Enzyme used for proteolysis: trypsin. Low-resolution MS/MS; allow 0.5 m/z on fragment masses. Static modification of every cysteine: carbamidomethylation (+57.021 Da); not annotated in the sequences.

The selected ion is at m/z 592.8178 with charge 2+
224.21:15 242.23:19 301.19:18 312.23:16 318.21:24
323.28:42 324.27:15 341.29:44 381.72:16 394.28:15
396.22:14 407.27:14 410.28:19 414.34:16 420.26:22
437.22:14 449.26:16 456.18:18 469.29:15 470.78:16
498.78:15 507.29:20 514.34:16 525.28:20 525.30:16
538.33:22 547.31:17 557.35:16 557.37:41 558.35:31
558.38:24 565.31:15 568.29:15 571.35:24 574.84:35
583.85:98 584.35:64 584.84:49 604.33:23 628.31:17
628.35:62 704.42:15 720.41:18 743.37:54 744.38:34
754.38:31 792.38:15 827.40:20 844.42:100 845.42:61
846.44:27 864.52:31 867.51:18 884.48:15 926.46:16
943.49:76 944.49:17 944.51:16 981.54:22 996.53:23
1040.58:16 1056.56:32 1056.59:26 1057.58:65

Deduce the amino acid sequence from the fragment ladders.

Precursor at m/z 592.8178 and 2+, hence neutral mass 1183.621 Da.

y ladder (C-terminus first), start = water + proton (19.018):
y(n) 318.21: +299.19 = maybe L/I + W; order not shown
y(n) 628.35: +310.14 = maybe F + Y, or M(+15.99) + Y; order not shown
y(n) 743.37: +115.02 = D
y(n) 844.42: +101.05 = T
y(n) 943.49: +99.07 = V
y(n) 1056.56: +113.07 = L/I
Remaining mass between the last y ion and MH+: 128.07 = K/Q

Beginning at a proton (1.007), read the b ions from the N-terminus:
b2 242.23: +241.22 = maybe K/Q + L/I; order not shown
b3 341.29: +99.06 = V
b5 557.37: +216.08 = maybe D + T, or E + S; order not shown
b6 720.41: +163.04 = Y
b7 867.51: +147.10 = F
b8 981.54: +114.03 = N
The gap from the last b ion to the whole peptide (MH+, less water) is 185.08, which corresponds to maybe A + N, or G + K/Q; order not shown

Together the steps give (K/Q)LVTDYFN<185.08>, with each open stretch written as its mass. L = Leu or Ile.

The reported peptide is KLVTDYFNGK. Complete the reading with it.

Gap 185.08 -> GK (185.116)
Whole peptide: calculated 1183.624 Da, measured 1183.621.

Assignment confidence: 0.99
What each peak is:
318.21 → y3 +NGK
628.35 → y5 +YF
743.37 → y6 +D
844.42 → y7 +T
943.49 → y8 +V
1056.56 → y9 +L
242.23 → b2 +KL
341.29 → b3 +V
557.37 → b5 +TD
720.41 → b6 +Y
867.51 → b7 +F
981.54 → b8 +N
301.19 → y3-NH3
827.40 → y7-NH3
926.46 → y8-NH3
224.21 → b2-H2O
323.28 → b3-H2O
414.34 → a4
583.85 → precursor-H2O²⁺
744.38 → y6 isotope
845.42 → y7 isotope
944.49 → y8 isotope